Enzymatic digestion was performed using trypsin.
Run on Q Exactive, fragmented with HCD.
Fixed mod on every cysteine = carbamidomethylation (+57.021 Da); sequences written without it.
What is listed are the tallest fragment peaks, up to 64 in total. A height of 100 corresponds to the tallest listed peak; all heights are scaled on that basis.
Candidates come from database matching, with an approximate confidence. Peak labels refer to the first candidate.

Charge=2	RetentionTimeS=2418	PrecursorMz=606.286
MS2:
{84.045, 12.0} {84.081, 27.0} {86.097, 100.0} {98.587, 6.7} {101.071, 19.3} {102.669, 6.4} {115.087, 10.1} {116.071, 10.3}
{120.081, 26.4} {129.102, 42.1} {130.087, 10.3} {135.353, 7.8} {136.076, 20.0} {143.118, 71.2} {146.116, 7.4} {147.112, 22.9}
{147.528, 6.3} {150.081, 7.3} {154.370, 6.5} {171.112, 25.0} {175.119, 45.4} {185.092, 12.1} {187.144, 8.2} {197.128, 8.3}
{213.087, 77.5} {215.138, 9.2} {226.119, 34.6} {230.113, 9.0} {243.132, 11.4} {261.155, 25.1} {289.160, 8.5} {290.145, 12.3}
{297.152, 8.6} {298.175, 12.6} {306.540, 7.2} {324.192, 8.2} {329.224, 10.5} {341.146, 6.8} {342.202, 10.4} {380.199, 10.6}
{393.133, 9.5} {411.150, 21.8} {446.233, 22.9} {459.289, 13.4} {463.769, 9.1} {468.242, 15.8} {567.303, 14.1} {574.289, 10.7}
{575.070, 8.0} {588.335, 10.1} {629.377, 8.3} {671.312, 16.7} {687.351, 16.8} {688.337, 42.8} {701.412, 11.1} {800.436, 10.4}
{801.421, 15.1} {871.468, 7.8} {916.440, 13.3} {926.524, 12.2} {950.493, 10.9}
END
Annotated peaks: 175.119 y1 +R | 290.145 y2 +D | 446.233 y4 +GV | 574.289 y5 +Q | 688.337 y6 +N | 801.421 y7 +I | 916.440 y8 +D | 411.150 b4 | 671.312 y6-NH3 | 393.133 b4-H2O | 84.045 a1 | 86.097 L/I immonium | 101.071 Q immonium
Assignment: (pyro)-QSPDINQGVDR - very strong
Monoisotopic mass: 1210.5578 Da
Explained intensity: 32%
Backbone bonds with an ion: 7 of 10
Observed mass: 1210.557 Da